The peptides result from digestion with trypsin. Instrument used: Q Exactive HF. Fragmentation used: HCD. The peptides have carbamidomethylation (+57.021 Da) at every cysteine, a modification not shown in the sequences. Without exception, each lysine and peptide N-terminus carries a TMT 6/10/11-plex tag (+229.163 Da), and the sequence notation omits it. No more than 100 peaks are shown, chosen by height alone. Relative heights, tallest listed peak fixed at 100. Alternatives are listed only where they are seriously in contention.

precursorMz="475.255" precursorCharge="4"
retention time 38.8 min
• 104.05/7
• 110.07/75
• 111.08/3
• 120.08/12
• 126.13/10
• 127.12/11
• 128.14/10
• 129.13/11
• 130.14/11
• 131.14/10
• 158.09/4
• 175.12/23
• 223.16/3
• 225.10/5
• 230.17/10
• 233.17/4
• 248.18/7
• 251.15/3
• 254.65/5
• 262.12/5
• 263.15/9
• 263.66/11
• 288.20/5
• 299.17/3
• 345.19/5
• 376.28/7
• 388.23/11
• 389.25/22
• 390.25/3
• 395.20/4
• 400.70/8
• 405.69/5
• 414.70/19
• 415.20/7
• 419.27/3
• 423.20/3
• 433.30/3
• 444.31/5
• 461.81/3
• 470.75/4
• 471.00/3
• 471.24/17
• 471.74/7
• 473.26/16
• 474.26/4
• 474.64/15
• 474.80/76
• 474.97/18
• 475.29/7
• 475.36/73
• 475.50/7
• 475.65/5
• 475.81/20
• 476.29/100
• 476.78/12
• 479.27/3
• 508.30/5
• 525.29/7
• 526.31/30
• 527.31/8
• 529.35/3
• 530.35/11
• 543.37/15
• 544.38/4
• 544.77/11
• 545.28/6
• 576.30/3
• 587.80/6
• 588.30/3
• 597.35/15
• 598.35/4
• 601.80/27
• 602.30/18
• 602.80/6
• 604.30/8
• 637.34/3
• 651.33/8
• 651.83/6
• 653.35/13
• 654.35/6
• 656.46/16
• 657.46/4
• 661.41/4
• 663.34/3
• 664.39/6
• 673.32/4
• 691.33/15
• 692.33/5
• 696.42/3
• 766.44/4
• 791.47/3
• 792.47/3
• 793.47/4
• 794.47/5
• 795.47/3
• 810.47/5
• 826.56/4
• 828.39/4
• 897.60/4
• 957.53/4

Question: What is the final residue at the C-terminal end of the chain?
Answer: That is arginine (R).

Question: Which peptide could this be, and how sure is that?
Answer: {"DQMSHLFNVAHTLR": "high, 99%"}

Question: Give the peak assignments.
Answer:
| m/z | ion |
|---|---|
| 175.12 | y1 +R |
| 288.20 | y2 +L |
| 389.25 | y3 +T |
| 526.31 | y4 +H |
| 263.66 | y4^2 |
| 597.35 | y5 +A |
| 299.17 | y5^2 |
| 696.42 | y6 +V |
| 810.47 | y7 +N |
| 957.53 | y8 +F |
| 479.27 | y8^2 |
| 345.19 | b1 +D |
| 473.26 | b2 +Q |
| 604.30 | b3 +M |
| 691.33 | b4 +S |
| 828.39 | b5 +H |
| 414.70 | b5^2 |
| 471.24 | b6^2 +L |
| 544.77 | b7^2 +F |
| 601.80 | b8^2 +N |
| 651.33 | b9^2 +V |
| 158.09 | y1-17 |
| 508.30 | y4-18 |
| 254.65 | y4-18^2 |
| 673.32 | b4-18 |
| 576.30 | a3 |
| 663.34 | a4 |
| 470.75 | precursor-18^4 |
| 471.00 | precursor-17^4 |
| 223.16 | internal-HL-28 |
| 225.10 | internal-SH |
| 251.15 | internal-HL |
| 262.12 | internal-FN |
| 104.05 | immonium M |
| 110.07 | immonium H |
| 120.08 | immonium F |
| 230.17 | intact tag |
| 126.13 | tag reporter |
| 127.12 | tag reporter |
| 128.14 | tag reporter |
| 129.13 | tag reporter |
| 130.14 | tag reporter |
| 131.14 | tag reporter |
| 111.08 | immonium H+i |
| 390.25 | y3+i |
| 415.20 | b5^2+i |
| 471.74 | b6^2+i |
| 474.26 | b2+i |
| 527.31 | y4+i |
| 545.28 | b7^2+i |
| 598.35 | y5+i |
| 602.30 | b8^2+i |
| 602.80 | b8^2+2i |
| 651.83 | b9^2+i |
| 692.33 | b4+i |
Probable second peptide in the scan: TLVLLGAHGVGR/3 at m/z 474.63, with y4 388.23, b2 444.31, y5 525.29, b3 543.37, y7 653.35, b4 656.46, y8 766.44, b6 826.56, b7 897.60